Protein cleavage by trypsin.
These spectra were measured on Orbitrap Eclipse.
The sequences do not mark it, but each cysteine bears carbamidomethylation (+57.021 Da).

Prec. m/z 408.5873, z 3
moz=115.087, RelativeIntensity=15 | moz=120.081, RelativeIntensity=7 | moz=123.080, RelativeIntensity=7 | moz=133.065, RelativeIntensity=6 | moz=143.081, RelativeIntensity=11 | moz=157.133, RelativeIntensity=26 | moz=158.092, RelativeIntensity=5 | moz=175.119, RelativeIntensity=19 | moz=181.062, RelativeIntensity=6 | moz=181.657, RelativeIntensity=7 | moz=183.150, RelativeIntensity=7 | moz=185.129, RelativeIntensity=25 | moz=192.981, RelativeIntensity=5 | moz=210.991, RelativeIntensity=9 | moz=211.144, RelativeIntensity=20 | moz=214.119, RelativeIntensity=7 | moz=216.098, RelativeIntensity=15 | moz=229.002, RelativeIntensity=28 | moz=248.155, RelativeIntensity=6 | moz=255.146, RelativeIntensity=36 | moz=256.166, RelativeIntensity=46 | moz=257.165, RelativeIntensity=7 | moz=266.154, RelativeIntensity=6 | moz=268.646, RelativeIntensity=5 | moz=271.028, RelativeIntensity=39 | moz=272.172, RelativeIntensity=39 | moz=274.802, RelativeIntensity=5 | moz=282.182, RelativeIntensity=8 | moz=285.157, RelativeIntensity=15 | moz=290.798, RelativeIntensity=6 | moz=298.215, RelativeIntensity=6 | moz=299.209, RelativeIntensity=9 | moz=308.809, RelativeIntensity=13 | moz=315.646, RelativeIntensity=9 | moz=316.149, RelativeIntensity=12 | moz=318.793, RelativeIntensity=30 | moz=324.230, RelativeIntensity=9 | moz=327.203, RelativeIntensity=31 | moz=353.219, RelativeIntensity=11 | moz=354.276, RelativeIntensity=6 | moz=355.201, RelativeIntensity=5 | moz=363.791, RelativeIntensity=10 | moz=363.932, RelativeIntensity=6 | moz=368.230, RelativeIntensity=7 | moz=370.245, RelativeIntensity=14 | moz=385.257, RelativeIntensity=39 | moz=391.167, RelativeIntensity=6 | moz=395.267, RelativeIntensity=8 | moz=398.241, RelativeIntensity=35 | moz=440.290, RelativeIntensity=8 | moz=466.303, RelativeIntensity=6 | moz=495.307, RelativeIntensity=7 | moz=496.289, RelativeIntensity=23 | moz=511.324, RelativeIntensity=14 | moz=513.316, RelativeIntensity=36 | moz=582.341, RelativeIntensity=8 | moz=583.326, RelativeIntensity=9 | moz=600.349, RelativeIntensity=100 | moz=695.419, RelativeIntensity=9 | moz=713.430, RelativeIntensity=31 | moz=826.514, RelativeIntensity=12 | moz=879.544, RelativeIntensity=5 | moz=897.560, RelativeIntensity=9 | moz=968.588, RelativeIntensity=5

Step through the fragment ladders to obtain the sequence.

The precursor ion (m/z 408.5873, charge 3+) has a neutral mass of 1222.740 Da.

y series from the C-terminal end, starting value H2O + H+ (19.018):
y1 175.119: +156.101 = R
y2 272.172: +97.053 = P
y3 385.257: +113.085 = L/I
y4 513.316: +128.059 = Q
y5 600.349: +87.033 = S
y6 713.430: +113.081 = L/I
y7 826.514: +113.084 = L/I
y8 897.560: +71.046 = A
y9 968.588: +71.028 = A
Final y -> MH+: 255.16 = a gap (could be R + V, in either order)

Stepping through the b ions from the N-terminus, beginning from a proton (1.007):
b2 143.081: +142.074 = perhaps A + A
b3 256.166: +113.085 = L/I
b4 327.203: +71.037 = A
b5 398.241: +71.038 = A
b6 511.324: +113.083 = L/I

These singly charged ions give only part of the sequence: {142.074}LAALLSQLPR. L = Leu or Ile.

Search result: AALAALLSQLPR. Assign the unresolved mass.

142.074 = AA (calculated 142.074)
Total: 1222.740 Da calculated, 1222.740 Da from the precursor.

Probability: 99%
Explained peaks:
* 115.09 = a2
* 143.08 = b2
* 157.13 = internal AL-CO
* 158.09 = y1-NH3
* 175.12 = y1
* 183.15 = internal LP-CO
* 185.13 = internal AL
* 211.14 = internal LP
* 216.10 = internal SQ
* 255.15 = y2-NH3
* 256.17 = b3
* 257.17 = y4++
* 272.17 = y2
* 298.22 = internal ALL
* 299.21 = a4
* 327.20 = b4
* 368.23 = y3-NH3
* 370.25 = a5
* 385.26 = y3
* 398.24 = b5
* 495.31 = y4-H2O
* 496.29 = y4-NH3
* 511.32 = b6
* 513.32 = y4
* 582.34 = y5-H2O
* 583.33 = y5-NH3
* 600.35 = y5
* 695.42 = y6-H2O
* 713.43 = y6
* 826.51 = y7
* 879.54 = y8-H2O
* 897.56 = y8
* 968.59 = y9